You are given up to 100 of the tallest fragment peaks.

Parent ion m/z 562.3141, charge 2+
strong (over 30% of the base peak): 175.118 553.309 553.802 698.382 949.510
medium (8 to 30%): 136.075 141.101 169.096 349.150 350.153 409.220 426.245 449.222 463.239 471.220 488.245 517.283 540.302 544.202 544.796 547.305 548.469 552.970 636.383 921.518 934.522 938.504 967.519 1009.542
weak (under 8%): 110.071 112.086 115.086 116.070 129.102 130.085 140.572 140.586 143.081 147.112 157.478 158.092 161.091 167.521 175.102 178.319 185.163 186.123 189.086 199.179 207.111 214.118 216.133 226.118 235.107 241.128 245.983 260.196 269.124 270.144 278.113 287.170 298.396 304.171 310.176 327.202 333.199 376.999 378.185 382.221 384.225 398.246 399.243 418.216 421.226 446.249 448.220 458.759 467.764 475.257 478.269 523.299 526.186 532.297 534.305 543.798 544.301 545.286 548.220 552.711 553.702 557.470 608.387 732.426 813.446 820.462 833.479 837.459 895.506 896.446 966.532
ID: PATRPIPSER (confidence 99%)
Calculated mass: 1122.6146 Da
Precursor mass error: -0.8 ppm
Share of listed intensity explained: 59%
Bond coverage: 7 of 9
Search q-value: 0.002
Neutral mass: 1122.614 Da
Residues whose order the peaks leave open: P1-A2, P7-S8
Assignments: [(112.086, "R-NH3 immonium"), (141.101, "a2+"), (158.092, "y1-NH3+"), (169.096, "b2+"), (175.118, "y1+"), (270.144, "b3+"), (310.176, "b6-NH3++"), (409.220, "b4-NH3+"), (426.245, "b4+"), (471.220, "y4-NH3+"), (475.257, "b9++"), (478.269, "y8++"), (488.245, "y4+"), (523.299, "b5+"), (553.309, "parent-H2O++"), (553.802, "parent-NH3++"), (608.387, "a6+"), (636.383, "b6+"), (698.382, "y6+"), (820.462, "b8+"), (837.459, "y7-NH3+"), (921.518, "a9+"), (938.504, "y8-NH3+"), (949.510, "b9+"), (1009.542, "y9-NH3+")]

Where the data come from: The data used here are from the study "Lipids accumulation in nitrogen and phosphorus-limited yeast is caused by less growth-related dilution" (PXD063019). The study covers Yarrowia lipolytica and Rhodotorula toruloides. Experimental condition: strain: IFO0880; material: cells; method: label-free data-dependent acquisition, Orbitrap Fusion Lumos. The proteins underwent trypsin digestion. Dissociation method: HCD.